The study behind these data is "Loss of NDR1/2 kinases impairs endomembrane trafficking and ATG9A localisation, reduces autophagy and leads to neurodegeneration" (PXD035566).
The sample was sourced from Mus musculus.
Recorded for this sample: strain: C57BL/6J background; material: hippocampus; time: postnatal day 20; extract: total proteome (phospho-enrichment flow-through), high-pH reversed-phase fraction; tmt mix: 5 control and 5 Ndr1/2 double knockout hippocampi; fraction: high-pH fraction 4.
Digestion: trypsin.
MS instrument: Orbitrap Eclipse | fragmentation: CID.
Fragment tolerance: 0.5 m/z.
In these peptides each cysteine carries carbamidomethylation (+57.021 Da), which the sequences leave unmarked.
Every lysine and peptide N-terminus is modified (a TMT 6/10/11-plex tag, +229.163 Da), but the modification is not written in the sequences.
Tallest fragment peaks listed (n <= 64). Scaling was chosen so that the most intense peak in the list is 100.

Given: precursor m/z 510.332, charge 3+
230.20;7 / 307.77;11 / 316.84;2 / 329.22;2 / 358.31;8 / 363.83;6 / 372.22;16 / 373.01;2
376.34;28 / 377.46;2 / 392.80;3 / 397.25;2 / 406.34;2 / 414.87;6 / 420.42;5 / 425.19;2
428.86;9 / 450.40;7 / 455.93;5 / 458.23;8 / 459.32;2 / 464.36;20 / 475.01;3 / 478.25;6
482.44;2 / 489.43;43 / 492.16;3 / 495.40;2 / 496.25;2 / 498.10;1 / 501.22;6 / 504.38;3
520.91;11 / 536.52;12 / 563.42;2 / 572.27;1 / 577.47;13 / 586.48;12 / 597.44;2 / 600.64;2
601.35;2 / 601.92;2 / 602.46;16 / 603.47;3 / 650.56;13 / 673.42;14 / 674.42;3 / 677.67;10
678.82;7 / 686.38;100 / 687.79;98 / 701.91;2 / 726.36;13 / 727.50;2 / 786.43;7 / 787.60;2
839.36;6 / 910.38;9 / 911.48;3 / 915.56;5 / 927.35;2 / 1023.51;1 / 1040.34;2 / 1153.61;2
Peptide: VEREIAILK
Assignment confidence: 0.99
Modified residues: only the fixed ones; Chemical formula: C64[13C]8H127N15[15N]2O18; Cleavages seen: 8 of 8; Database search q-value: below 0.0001; Measured neutral mass: 1527.974 Da
Peak labels: 489.43 y2 | 376.34 y1 | 464.36 b6(2+) | 602.46 y3 | 372.22 b4(2+) | 673.42 y4 | 726.36 b4-NH3 | 577.47 b8(2+) | 536.52 y7(2+) | 586.48 a3 | 520.91 b7(2+) | 307.77 b3(2+) | 428.86 b5(2+) | 458.23 b2 or y6(2+) | 786.43 y5 | 915.56 y6 | 603.47 y3 M+1 | 674.42 y4 M+1 | 927.35 b6 | 329.22 b1 | 377.46 y1 M+1 | 727.50 b4-NH3 M+1 | 1153.61 b8 | 787.60 y5 M+1